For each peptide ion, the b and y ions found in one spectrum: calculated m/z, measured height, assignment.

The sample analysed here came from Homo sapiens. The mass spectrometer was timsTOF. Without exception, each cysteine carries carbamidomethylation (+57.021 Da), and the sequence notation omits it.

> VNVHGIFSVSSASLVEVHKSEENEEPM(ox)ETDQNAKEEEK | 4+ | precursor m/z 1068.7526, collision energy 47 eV
276.155 / 100.0 y_2
450.246 / 44.5 b_4
507.267 / 37.2 b_5
534.241 / 19.7 y_4
620.352 / 18.2 b_6
767.420 / 62.1 b_7
782.843 / 81.0 y_13(2+)
975.474 / 32.1 y_8
1141.466 / 46.7 y_19(2+)
1198.621 / 41.6 b_12
1274.043 / 51.1 y_21(2+)

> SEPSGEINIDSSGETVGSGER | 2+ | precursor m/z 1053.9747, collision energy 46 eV
458.188 / 50.9 b_5
505.237 / 50.0 y_5
587.231 / 76.4 b_6
604.305 / 48.2 y_6
700.315 / 100.0 b_7
705.353 / 90.0 y_7
814.358 / 62.7 b_8
891.417 / 73.6 y_9
927.442 / 43.6 b_9
1042.469 / 30.0 b_10
1065.481 / 80.0 y_11
1180.508 / 57.3 y_12
1216.533 / 56.3 b_12
1293.592 / 47.3 y_13
1402.597 / 50.0 b_14
1407.635 / 46.4 y_14

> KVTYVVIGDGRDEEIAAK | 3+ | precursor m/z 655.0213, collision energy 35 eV
289.187 / 78.9 y_3
402.271 / 64.1 y_4
492.282 / 78.2 b_4
494.757 / 37.8 y_9(2+)
531.314 / 50.0 y_5
580.781 / 84.0 y_11(2+)
591.350 / 35.9 b_5
637.323 / 42.3 y_12(2+)
652.354 / 50.6 b_12(2+)
660.356 / 41.0 y_6
686.857 / 61.5 y_13(2+)
690.419 / 32.1 b_6
736.391 / 100.0 y_14(2+)
781.396 / 86.5 b_14(2+)
817.923 / 72.4 y_15(2+)
837.938 / 53.2 b_15(2+)
860.524 / 53.9 b_8
868.447 / 98.7 y_16(2+)
873.457 / 64.7 b_16(2+)
917.981 / 49.4 y_17(2+)
988.506 / 26.9 y_9
1103.533 / 28.9 y_10
1160.554 / 6.4 y_11
1273.638 / 17.9 y_12

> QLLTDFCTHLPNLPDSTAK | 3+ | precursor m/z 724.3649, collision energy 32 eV
319.198 / 47.8 y_3
355.234 / 42.5 b_3
406.230 / 33.8 y_4
471.748 / 42.5 y_9(2+)
521.257 / 4.3 y_5
615.303 / 4.3 b_10(2+)
618.309 / 56.5 y_6
718.377 / 52.6 b_6
720.851 / 31.4 b_12(2+)
727.359 / 40.6 y_13(2+)
731.393 / 42.0 y_7
800.893 / 83.6 y_14(2+)
845.436 / 27.5 y_8
858.406 / 53.6 y_15(2+)
908.930 / 49.3 y_16(2+)
942.489 / 100.0 y_9
965.472 / 81.2 y_17(2+)
1012.991 / 30.9 b_18(2+)
1022.014 / 20.3 y_18(2+)
1055.573 / 20.8 y_10
1192.632 / 33.8 y_11

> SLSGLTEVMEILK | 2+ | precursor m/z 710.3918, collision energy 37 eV
345.177 / 62.5 b_4
373.281 / 100.0 y_3
458.261 / 29.4 b_5
559.309 / 7.4 b_6
633.364 / 44.1 y_5
688.351 / 35.3 b_7
732.432 / 56.6 y_6
861.475 / 49.3 y_7
962.523 / 37.5 y_8
1075.607 / 30.2 y_9
1132.628 / 22.8 y_10
1219.660 / 31.6 y_11

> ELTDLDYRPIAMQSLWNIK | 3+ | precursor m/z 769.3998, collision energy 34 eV
374.240 / 34.0 y_3
510.271 / 100.0 y_8(2+)
560.319 / 46.8 y_4
687.320 / 33.0 b_6
728.908 / 59.0 y_12(2+)
760.435 / 34.6 y_6
810.440 / 57.5 y_13(2+)
867.953 / 47.3 y_14(2+)
888.494 / 4.8 y_7
924.495 / 44.7 y_15(2+)
966.980 / 28.7 b_16(2+)
982.009 / 23.9 y_16(2+)
1019.534 / 30.3 y_8
1032.533 / 18.1 y_17(2+)

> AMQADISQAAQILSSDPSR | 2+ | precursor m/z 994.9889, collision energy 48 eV
331.143 / 100.0 b_3
359.204 / 60.5 y_3
402.181 / 62.4 b_4
474.231 / 71.6 y_4
517.208 / 53.1 b_5
561.263 / 35.2 y_5
630.292 / 49.4 b_6
648.295 / 50.6 y_6
717.324 / 48.1 b_7
761.379 / 72.9 y_7
874.463 / 56.2 y_8
916.419 / 36.4 b_9
987.456 / 6.2 b_10
1002.521 / 32.7 y_9
1073.559 / 12.3 y_10
1115.515 / 32.7 b_11
1144.596 / 25.3 y_11
1228.599 / 5.6 b_12
1272.654 / 5.6 y_12
1359.686 / 13.6 y_13

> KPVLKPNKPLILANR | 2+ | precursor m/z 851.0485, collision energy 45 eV
325.223 / 58.1 b_3
438.307 / 86.0 b_4
566.402 / 62.4 b_5
796.504 / 70.9 y_7
1038.642 / 33.3 y_9
1135.695 / 72.0 y_10
1263.790 / 100.0 y_11

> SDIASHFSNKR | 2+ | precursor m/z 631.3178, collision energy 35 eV
316.150 / 74.8 b_3
417.257 / 48.2 y_3
504.289 / 100.0 y_4
611.278 / 89.9 b_6
651.357 / 87.1 y_5
758.347 / 15.8 b_7
788.416 / 43.9 y_6
875.448 / 49.6 y_7
946.485 / 36.7 y_8
1059.569 / 31.7 y_9

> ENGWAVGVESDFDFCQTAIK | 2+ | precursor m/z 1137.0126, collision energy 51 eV
487.194 / 79.8 b_4
558.231 / 86.5 b_5
657.299 / 89.9 b_6
720.371 / 57.3 y_6
1029.464 / 100.0 b_10
1129.535 / 97.8 y_9
1460.636 / 48.3 y_12

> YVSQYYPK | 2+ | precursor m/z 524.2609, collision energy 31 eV
244.166 / 70.0 y_2
263.139 / 63.3 b_2
407.229 / 100.0 y_3
478.230 / 74.2 b_4
570.292 / 61.7 y_4
698.351 / 57.5 y_5
785.383 / 88.3 y_6
884.451 / 62.5 y_7

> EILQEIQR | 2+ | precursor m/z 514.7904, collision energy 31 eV
303.178 / 47.3 y_2
416.262 / 26.1 y_3
545.304 / 40.3 y_4
673.363 / 100.0 y_5
786.447 / 63.1 y_6
899.531 / 25.7 y_7

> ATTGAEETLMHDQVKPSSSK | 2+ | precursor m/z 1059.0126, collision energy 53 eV
331.161 / 94.2 b_4
408.209 / 50.0 y_4
505.262 / 69.8 y_5
633.357 / 100.0 y_6
732.425 / 27.9 y_7
761.331 / 14.0 b_8
860.484 / 27.9 y_8
874.415 / 96.5 b_9
1112.569 / 24.4 y_10
1257.542 / 34.9 b_12
1356.694 / 34.9 y_12